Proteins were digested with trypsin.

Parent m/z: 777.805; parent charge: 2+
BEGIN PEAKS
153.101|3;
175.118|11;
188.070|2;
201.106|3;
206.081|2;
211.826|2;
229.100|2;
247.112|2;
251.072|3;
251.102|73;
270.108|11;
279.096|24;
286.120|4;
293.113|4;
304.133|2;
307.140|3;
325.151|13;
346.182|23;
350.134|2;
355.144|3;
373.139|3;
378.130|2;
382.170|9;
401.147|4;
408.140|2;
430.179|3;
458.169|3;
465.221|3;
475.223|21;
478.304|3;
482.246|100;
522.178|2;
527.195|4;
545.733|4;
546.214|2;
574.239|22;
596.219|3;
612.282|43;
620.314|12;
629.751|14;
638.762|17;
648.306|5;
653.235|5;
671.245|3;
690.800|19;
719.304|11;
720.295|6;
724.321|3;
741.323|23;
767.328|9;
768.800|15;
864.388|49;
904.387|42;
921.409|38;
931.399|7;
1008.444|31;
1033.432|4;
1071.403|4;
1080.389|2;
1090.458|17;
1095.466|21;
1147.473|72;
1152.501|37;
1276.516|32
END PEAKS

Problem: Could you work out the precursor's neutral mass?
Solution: That works out to 1553.595 Da: (m/z − 1.00728) × 2.

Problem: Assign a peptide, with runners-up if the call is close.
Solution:
1. DYEGGEYEHEGGGR 99%

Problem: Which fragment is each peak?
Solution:
y1 175.12
a2 251.10
b2 279.10
int. YE 293.11
y4 346.18
int. YEG 350.13
b3 408.14
y5 475.22
b5 522.18
y10^2 545.73
y11^2 574.24
b10-H2O^2 596.22
y6 612.28
y12-H2O^2 629.75
y12^2 638.76
b12-H2O^2 653.24
y13^2 720.30
y7 741.32
p-H2O^2 768.80
y8 904.39
y9 1033.43
b9 1080.39
y10 1090.46
y11 1147.47
y12 1276.52

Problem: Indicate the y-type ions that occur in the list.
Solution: y1, y4, y5, y6, y7, y8, y9, y10, y11, y12 and y13.